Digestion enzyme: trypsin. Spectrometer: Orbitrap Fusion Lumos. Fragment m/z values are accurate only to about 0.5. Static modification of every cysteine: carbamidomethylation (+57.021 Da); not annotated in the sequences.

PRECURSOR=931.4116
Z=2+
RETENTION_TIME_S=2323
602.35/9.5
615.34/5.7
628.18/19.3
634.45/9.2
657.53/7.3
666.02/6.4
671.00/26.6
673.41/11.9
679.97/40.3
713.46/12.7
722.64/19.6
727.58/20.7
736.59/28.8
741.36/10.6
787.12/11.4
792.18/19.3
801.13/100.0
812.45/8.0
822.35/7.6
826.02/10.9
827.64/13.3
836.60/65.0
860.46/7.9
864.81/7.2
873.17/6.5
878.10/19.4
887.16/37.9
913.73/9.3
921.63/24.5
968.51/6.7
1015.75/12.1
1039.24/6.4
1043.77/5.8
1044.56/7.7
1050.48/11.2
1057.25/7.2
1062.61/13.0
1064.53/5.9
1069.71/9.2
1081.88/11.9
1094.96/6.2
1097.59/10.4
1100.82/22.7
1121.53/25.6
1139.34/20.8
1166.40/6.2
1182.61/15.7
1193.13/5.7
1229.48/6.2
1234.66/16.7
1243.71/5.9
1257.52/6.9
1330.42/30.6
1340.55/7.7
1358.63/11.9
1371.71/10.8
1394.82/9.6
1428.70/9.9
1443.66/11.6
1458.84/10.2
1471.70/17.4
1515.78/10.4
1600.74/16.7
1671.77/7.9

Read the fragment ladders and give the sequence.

For precursor m/z 931.4116 and charge 2+: neutral mass 1860.809 Da.

y series, read from the C-terminus, beginning at water plus a proton (19.018):
y? 1050.48: +1031.46 = an unassigned stretch
y? 1121.53: +71.05 = A
y? 1234.66: +113.13 = L/I
y? 1371.71: +137.05 = H
y? 1428.70: +56.99 = G
y? 1515.78: +87.08 = S
MH+ minus the last y ion: 346.04 = tentatively C(+57.02) + W, order unknown

Stepping through the b ions from the N-terminus, beginning from a proton (1.007):
b? 628.18: +627.17 = an unassigned stretch
b? 741.36: +113.18 = L/I
b? 812.45: +71.09 = A
b? 968.51: +156.06 = R
b? 1097.59: +129.08 = E
b? 1257.52: +159.93 = C(+57.02)
b? 1358.63: +101.11 = T
b? 1471.70: +113.07 = L/I
b? 1600.74: +129.04 = E
b? 1671.77: +71.03 = A
Subtract the last b ion from the whole peptide (MH+, less water): 172.04 = tentatively A + T, or D + G, order unknown

These singly charged ions give only part of the sequence: [346.04]SGHLARECTLEA[172.04]. L stands for leucine or isoleucine, which have the same mass.

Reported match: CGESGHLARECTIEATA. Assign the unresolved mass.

346.04 Da is C[+57.0215]GE, whose residues add up to 346.095.
172.04 Da is TA, whose residues add up to 172.085.
Total: 1860.809 Da calculated, 1860.809 Da from the precursor.

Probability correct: 0.99
Peak annotations: b6 at 628.18; b12(2+) at 679.97; b13(2+) at 736.59; b7 at 741.36; b14(2+) at 801.13; b8 at 812.45; b15(2+) at 836.60; b16(2+) at 887.16; b9 at 968.51; y9 at 1050.48; b10 at 1097.59; y10 at 1121.53; a11 at 1229.48; y11 at 1234.66; b11 at 1257.52; b12-H2O at 1340.55; b12 at 1358.63; y12 at 1371.71; y13 at 1428.70; a13 at 1443.66; b13 at 1471.70; y14 at 1515.78; b14 at 1600.74; b15 at 1671.77